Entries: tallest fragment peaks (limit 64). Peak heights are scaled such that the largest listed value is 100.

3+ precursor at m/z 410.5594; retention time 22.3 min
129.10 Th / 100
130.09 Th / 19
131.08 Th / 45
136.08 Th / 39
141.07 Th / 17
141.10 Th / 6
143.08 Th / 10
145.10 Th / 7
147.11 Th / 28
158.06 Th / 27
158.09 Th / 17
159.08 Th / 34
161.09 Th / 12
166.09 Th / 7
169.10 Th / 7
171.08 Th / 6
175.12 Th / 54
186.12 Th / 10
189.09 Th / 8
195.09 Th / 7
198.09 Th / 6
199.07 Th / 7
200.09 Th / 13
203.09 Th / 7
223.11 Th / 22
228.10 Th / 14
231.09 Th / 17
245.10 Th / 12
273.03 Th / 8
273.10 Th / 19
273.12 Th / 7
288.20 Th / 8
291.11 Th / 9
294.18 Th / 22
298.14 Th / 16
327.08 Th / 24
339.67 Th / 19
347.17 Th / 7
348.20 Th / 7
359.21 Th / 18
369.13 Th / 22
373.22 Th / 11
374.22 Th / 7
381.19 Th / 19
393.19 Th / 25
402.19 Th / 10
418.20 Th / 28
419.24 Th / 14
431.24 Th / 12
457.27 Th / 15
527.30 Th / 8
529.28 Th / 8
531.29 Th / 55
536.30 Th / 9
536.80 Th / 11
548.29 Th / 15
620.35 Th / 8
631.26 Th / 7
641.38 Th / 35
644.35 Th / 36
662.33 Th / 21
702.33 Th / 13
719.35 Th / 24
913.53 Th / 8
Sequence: GTGTSGKPLHFK (99%)
Share of listed intensity explained: 33%
Bond coverage: 6 of 11
From protein: Peptidyl-prolyl cis-trans isomerase (CHLRE_06g284900v5, A8J282)
Location: 94-105
Taxon: Chlamydomonas reinhardtii
Stretches of unproven order: G1-T2, G3-T4, S5-K7, P8-L9
Peak annotations:
129.10 Th / 100 <y1-H2O>
130.09 Th / 19 <y1-NH3>
131.08 Th / 45 <a2>
136.08 Th / 39 <?>
141.07 Th / 17 <b2-H2O>
141.10 Th / 6 <?>
143.08 Th / 10 <?>
145.10 Th / 7 <?>
147.11 Th / 28 <y1>
158.06 Th / 27 <?>
158.09 Th / 17 <?>
159.08 Th / 34 <b2>
161.09 Th / 12 <?>
166.09 Th / 7 <?>
169.10 Th / 7 <?>
171.08 Th / 6 <?>
175.12 Th / 54 <?>
186.12 Th / 10 <?>
189.09 Th / 8 <?>
195.09 Th / 7 <?>
198.09 Th / 6 <b3-H2O>
199.07 Th / 7 <?>
200.09 Th / 13 <?>
203.09 Th / 7 <?>
223.11 Th / 22 <?>
228.10 Th / 14 <?>
231.09 Th / 17 <?>
245.10 Th / 12 <?>
273.03 Th / 8 <?>
273.10 Th / 19 <?>
273.12 Th / 7 <?>
288.20 Th / 8 <?>
291.11 Th / 9 <?>
294.18 Th / 22 <y2>
298.14 Th / 16 <?>
327.08 Th / 24 <?>
339.67 Th / 19 <?>
347.17 Th / 7 <?>
348.20 Th / 7 <internal PLH>
359.21 Th / 18 <?>
369.13 Th / 22 <?>
373.22 Th / 11 <?>
374.22 Th / 7 <?>
381.19 Th / 19 <?>
393.19 Th / 25 <?>
402.19 Th / 10 <?>
418.20 Th / 28 <?>
419.24 Th / 14 <?>
431.24 Th / 12 <y3>
457.27 Th / 15 <y8 2+>
527.30 Th / 8 <y4-NH3>
529.28 Th / 8 <?>
531.29 Th / 55 <?>
536.30 Th / 9 <y10 2+>
536.80 Th / 11 <y10 2+ M+1>
548.29 Th / 15 <?>
620.35 Th / 8 <?>
631.26 Th / 7 <?>
641.38 Th / 35 <y5>
644.35 Th / 36 <?>
662.33 Th / 21 <?>
702.33 Th / 13 <?>
719.35 Th / 24 <?>
913.53 Th / 8 <y8>
Apparently also in the isolation window: TGNEMLR [z=2] - y1 175.12, b3 273.12, y2 288.20, y3 419.24, y4 548.29, y5 662.33, y6 719.35

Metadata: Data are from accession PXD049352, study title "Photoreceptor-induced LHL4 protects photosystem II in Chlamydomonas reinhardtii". The biological source of the sample is Chlamydomonas reinhardtii. Proteins were subjected to digestion with trypsin. Instrument of acquisition: Orbitrap Exploris 480.